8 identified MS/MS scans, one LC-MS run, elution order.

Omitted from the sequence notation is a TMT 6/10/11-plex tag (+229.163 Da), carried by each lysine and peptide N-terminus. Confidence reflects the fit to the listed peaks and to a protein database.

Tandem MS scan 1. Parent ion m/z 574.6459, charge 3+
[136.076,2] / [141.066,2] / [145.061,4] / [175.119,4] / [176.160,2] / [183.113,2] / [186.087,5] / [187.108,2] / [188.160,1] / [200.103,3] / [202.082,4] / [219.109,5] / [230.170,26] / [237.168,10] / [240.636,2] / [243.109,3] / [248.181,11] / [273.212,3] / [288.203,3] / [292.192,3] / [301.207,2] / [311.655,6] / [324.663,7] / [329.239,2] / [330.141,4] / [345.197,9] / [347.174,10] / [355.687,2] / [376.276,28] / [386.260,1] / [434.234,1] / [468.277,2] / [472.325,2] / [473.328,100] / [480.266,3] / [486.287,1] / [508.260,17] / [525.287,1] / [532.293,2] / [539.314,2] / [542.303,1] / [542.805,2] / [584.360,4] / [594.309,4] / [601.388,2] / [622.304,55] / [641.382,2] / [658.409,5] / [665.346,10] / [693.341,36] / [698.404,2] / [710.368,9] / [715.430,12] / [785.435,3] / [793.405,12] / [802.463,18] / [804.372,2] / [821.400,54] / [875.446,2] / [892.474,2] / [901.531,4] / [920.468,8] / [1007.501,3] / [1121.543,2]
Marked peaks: 136.076 imm. Y; 145.061 int. SG; 186.087 int. NA; 187.108 int. VS; 200.103 int. AQ; 202.082 int. SGG; 230.170 whole tag; 237.168 y2 2+; 243.109 int. GGQ; 330.141 int. SGGQ; 345.197 b1; 376.276 y1; 473.328 y2; 480.266 a2; 508.260 b2; 542.303 y9-NH3 2+; 584.360 y3-NH3; 594.309 a3; 601.388 y3; 622.304 b3; 641.382 y4-NH3; 658.409 y4; 665.346 a4; 693.341 b4; 698.404 y5-NH3; 715.430 y5; 785.435 y6-NH3; 793.405 a5; 802.463 y6; 804.372 b5-NH3; 821.400 b5; 892.474 a6; 901.531 y7; 920.468 b6; 1007.501 b7; 1121.543 b9
Sequences that fit:
  DYNAQVSGGQPK (prob. 99%)
Mass error: +0.5 ppm
Matched intensity: 83%
Observed mass: 1720.916 Da

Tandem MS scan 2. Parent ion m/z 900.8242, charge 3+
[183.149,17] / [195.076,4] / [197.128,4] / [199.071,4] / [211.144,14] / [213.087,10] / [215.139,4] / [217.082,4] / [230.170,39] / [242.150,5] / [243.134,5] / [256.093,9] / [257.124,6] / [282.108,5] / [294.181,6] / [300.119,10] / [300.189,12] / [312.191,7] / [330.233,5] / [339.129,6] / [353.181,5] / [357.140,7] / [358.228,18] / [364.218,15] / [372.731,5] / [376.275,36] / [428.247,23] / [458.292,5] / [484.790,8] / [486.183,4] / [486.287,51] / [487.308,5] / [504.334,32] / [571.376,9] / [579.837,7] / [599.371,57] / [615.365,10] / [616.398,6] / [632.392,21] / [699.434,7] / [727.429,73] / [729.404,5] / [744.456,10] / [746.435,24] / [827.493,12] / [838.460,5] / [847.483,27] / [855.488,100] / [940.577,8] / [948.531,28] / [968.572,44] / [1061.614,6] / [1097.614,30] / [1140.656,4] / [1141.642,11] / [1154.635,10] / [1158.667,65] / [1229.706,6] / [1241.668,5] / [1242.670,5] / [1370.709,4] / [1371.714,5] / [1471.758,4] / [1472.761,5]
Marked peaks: 183.149 int. PL-CO; 197.128 int. LT-H2O; 199.071 int. SE-H2O; 211.144 int. PL; 215.139 int. LT; 217.082 int. SE; 230.170 whole tag; 242.150 int. QL; 243.134 int. IE; 257.124 int. QQ; 294.181 int. PLT-H2O; 312.191 int. PLT; 330.233 a1; 358.228 b1; 376.275 y1; 458.292 a2; 486.287 b2; 487.308 y2-NH3; 504.334 y2; 571.376 a3; 579.837 y8 2+; 599.371 b3; 632.392 y3; 699.434 a4; 727.429 b4; 729.404 y4-NH3; 746.435 y4; 827.493 a5; 838.460 b5-NH3; 847.483 y5; 855.488 b5; 940.577 a6; 948.531 y6; 968.572 b6; 1061.614 y7; 1097.614 b7; 1140.656 y8-H2O; 1141.642 y8-NH3; 1154.635 b8; 1158.667 y8; 1229.706 y9; 1241.668 b9; 1242.670 b9 isotope; 1370.709 b10; 1371.714 b10 isotope; 1471.758 b11; 1472.761 b11 isotope
Sequences that fit:
  QQLQQIEGSETAPLTTNQQK (prob. 99%)
Mass error: +0.4 ppm
Matched intensity: 85%
Observed mass: 2699.451 Da

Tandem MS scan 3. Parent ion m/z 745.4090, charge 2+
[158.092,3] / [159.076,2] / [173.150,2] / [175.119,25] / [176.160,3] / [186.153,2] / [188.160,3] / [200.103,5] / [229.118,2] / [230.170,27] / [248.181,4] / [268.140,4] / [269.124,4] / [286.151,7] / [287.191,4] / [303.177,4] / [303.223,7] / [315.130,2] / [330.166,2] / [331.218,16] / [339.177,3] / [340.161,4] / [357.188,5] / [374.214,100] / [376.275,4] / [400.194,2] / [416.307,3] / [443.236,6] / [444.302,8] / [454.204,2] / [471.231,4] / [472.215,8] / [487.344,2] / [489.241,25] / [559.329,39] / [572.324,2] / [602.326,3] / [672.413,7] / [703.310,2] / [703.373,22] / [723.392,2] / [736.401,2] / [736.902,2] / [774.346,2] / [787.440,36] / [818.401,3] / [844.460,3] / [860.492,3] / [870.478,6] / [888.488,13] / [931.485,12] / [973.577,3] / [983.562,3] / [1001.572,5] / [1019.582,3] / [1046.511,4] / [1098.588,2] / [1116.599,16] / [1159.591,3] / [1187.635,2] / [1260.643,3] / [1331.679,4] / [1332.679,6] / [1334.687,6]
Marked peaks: 158.092 y1-NH3; 175.119 y1; 200.103 int. AQ; 229.118 int. LD; 230.170 whole tag; 286.151 y2-NH3; 303.177 y2; 303.223 a1; 315.130 int. DAQ; 330.166 int. LDT; 331.218 b1; 357.188 y3-NH3; 374.214 y3; 416.307 a2; 444.302 b2; 471.231 y4-H2O; 472.215 y4-NH3; 489.241 y4; 559.329 b3; 602.326 y5; 672.413 b4; 703.373 y6; 736.401 precursor-H2O 2+; 736.902 precursor-H2O 2+ isotope; 787.440 b5; 818.401 y7; 860.492 a6; 870.478 b6-H2O; 888.488 b6; 931.485 y8; 973.577 a7; 983.562 b7-H2O; 1001.572 b7; 1046.511 y9; 1098.588 b8-H2O; 1116.599 b8; 1159.591 y10; 1187.635 b9
Sequences that fit:
  TLDLDTLDAQR (prob. 99%)
Mass error: +3.2 ppm
Matched intensity: 84%
Observed mass: 1488.803 Da

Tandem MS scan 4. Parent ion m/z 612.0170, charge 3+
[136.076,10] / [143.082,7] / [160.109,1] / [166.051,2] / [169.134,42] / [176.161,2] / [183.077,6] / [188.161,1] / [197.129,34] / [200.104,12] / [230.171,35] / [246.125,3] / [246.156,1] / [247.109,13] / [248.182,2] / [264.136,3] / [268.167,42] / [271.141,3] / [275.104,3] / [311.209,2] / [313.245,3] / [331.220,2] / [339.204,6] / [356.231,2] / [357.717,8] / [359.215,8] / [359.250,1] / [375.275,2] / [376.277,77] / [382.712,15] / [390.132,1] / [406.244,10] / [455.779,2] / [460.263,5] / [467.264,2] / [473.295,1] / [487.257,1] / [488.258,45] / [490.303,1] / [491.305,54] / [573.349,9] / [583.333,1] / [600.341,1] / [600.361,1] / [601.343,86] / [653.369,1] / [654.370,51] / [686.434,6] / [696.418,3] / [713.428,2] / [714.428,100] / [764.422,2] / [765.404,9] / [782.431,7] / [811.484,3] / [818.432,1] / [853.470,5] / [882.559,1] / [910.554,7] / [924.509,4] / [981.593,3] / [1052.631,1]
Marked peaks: 136.076 imm. Y; 143.082 int. AA; 169.134 int. PV-CO; 197.129 int. PV; 200.104 int. AQ; 230.171 whole tag; 246.156 y2 2+; 268.167 int. PVA; 271.141 int. AAQ; 331.220 a1; 339.204 int. PVAA; 359.215 b1; 359.250 y1-NH3; 376.277 y1; 382.712 y4-H2O 2+; 460.263 a2; 467.264 int. PVAAQ; 473.295 y2-H2O; 488.258 b2; 491.305 y2; 573.349 a3; 583.333 b3-H2O; 601.343 b3; 654.370 y3; 686.434 a4; 696.418 b4-H2O; 714.428 b4; 764.422 y4-H2O; 765.404 y4-NH3; 782.431 y4; 811.484 b5; 853.470 y5; 882.559 a6; 910.554 b6; 924.509 y6; 981.593 b7; 1052.631 b8
Sequences that fit:
  EEIIPVAAQYDK (prob. 99%)
Mass error: +0.1 ppm
Matched intensity: 90%
Observed mass: 1833.029 Da

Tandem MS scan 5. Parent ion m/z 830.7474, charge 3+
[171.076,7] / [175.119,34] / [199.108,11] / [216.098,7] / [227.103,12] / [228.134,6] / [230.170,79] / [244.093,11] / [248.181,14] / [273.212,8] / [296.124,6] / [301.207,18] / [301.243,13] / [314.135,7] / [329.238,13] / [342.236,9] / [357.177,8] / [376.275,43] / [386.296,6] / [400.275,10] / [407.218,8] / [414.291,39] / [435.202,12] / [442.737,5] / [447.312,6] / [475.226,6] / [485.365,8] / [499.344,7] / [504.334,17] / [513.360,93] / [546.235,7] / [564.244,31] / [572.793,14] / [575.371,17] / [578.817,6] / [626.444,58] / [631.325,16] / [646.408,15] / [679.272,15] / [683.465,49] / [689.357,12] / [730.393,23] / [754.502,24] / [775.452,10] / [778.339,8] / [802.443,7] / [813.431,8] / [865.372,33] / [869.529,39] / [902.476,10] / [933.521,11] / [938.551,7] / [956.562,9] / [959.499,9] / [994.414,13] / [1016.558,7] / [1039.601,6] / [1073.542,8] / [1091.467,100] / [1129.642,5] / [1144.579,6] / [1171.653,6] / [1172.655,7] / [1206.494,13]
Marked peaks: 175.119 y1; 199.108 int. PE-CO; 216.098 int. TN; 227.103 int. PE; 228.134 int. NL; 230.170 whole tag; 244.093 int. GAD; 273.212 a1; 296.124 int. PES-H2O; 301.207 b1; 314.135 int. PES; 357.177 int. IGAD; 386.296 a2; 414.291 b2; 435.202 y3; 485.365 a3; 513.360 b3; 546.235 y9 2+; 564.244 y4; 626.444 b4; 679.272 y5; 683.465 b5; 754.502 b6; 778.339 y6; 865.372 y7; 869.529 b7; 938.551 b8-H2O; 956.562 b8; 994.414 y8; 1039.601 b9-H2O; 1091.467 y9; 1171.653 b10; 1172.655 b10 isotope; 1206.494 y10
Sequences that fit:
  ALVIGADSTNLDPESVDEMER (prob. 99%)
Mass error: +1.8 ppm
Matched intensity: 70%
Observed mass: 2489.220 Da

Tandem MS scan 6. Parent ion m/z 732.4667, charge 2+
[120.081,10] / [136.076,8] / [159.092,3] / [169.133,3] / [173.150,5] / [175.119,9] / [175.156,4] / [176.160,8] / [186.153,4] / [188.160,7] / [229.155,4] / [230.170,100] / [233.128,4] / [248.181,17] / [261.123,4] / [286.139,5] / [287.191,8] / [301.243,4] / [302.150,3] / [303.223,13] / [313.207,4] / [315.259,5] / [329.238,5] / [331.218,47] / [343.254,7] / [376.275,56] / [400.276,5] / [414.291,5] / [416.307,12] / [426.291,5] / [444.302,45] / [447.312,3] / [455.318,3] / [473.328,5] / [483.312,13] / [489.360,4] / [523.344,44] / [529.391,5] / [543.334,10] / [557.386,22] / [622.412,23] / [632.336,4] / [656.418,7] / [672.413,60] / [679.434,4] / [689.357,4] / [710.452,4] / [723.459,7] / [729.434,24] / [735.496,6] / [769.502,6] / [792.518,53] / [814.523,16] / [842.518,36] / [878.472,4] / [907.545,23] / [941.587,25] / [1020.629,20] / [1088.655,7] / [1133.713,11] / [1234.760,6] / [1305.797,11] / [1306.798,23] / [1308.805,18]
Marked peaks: 120.081 imm. F; 230.170 whole tag; 286.139 int. IDG; 303.223 a1; 331.218 b1; 376.275 y1; 416.307 a2; 426.291 b2-H2O; 444.302 b2; 523.344 y2; 529.391 a3; 557.386 b3; 622.412 y3; 672.413 b4; 723.459 precursor-H2O 2+; 729.434 b5; 735.496 y4; 792.518 y5; 814.523 a6; 842.518 b6; 907.545 y6; 941.587 b7; 1020.629 y7; 1088.655 b8; 1133.713 y8
Sequences that fit:
  TIIDGLVFK (prob. 99%)
Mass error: +1.6 ppm
Matched intensity: 72%
Observed mass: 1462.919 Da

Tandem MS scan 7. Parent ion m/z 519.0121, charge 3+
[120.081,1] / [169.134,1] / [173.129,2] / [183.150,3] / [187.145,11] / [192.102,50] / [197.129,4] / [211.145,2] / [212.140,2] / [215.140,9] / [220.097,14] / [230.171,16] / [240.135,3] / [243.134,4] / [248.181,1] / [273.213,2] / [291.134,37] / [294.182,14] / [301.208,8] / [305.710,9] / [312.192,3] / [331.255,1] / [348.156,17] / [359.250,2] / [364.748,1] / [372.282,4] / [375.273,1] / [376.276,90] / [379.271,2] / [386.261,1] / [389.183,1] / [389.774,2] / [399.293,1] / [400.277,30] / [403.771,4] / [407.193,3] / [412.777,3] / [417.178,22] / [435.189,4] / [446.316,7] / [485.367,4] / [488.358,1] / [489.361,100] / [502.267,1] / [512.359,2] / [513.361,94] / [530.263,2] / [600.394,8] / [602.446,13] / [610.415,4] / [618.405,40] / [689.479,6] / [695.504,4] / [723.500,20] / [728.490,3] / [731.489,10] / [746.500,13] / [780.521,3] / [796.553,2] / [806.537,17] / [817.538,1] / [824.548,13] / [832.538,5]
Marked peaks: 183.150 int. LP-CO; 187.145 int. LT-CO; 197.129 int. LT-H2O; 211.145 int. LP; 215.140 int. LT; 230.171 whole tag; 243.134 int. IE; 273.213 a1; 294.182 int. PLT-H2O; 301.208 b1; 312.192 int. PLT; 359.250 y1-NH3; 372.282 a2; 376.276 y1; 400.277 b2; 485.367 a3; 489.361 y2; 513.361 b3; 600.394 y3-H2O; 610.415 b4; 618.405 y3; 695.504 a5; 723.500 b5; 731.489 y4; 796.553 a6; 806.537 b6-H2O; 824.548 b6; 832.538 y5
Sequences that fit:
  AVLPLTIELK (prob. 99%)
Mass error: -1.1 ppm
Matched intensity: 69%
Observed mass: 1554.014 Da

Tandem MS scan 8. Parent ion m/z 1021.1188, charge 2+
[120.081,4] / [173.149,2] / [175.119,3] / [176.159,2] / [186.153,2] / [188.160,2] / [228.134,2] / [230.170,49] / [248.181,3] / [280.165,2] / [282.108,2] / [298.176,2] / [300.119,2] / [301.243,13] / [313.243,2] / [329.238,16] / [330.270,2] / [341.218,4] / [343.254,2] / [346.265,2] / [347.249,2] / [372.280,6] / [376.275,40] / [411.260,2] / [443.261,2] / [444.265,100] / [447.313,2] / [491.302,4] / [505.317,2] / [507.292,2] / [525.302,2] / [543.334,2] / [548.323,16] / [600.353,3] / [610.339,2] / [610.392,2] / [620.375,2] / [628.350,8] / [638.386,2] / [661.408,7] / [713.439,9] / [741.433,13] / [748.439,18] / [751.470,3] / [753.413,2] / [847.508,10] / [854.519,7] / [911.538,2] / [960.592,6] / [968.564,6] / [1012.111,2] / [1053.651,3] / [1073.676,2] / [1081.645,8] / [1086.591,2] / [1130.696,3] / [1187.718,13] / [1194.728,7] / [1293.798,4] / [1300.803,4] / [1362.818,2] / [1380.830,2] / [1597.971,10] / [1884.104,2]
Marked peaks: 228.134 int. IGG; 230.170 whole tag; 280.165 int. PSI-H2O; 282.108 int. DPS-H2O; 298.176 int. PSI; 300.119 int. DPS; 301.243 a1; 329.238 b1; 341.218 int. IIGG; 376.275 y1; 411.260 int. PSII; 444.265 b2; 491.302 y2; 525.302 int. PSIIGG; 548.323 y3; 600.353 a4; 610.339 b4-H2O; 628.350 b4; 661.408 y4; 713.439 a5; 741.433 b5; 748.439 y5; 847.508 y6; 854.519 b6; 911.538 b7; 960.592 y7; 968.564 b8; 1012.111 precursor-H2O 2+; 1053.651 a9; 1073.676 y8; 1081.645 b9; 1130.696 y9; 1187.718 y10; 1194.728 b10; 1293.798 b11; 1300.803 y11; 1362.818 b12-H2O; 1380.830 b12; 1597.971 y14
Sequences that fit:
  VDPSIIGGLIVSIGDK (prob. 99%)
Mass error: -0.3 ppm
Matched intensity: 88%
Observed mass: 2040.223 Da

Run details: The sample was sourced from Drosophila melanogaster. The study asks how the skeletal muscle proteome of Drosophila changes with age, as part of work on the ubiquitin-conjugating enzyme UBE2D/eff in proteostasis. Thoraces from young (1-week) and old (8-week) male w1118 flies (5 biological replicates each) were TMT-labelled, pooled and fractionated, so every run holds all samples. Experimental condition: run type: fraction series; strain: w1118; material: thorax (skeletal muscle), male; mixed conditions: age 1 week and 8 weeks; fraction: 11. Enzymatic digestion was performed using trypsin. Mass spectrometer Orbitrap Fusion, fragmentation HCD.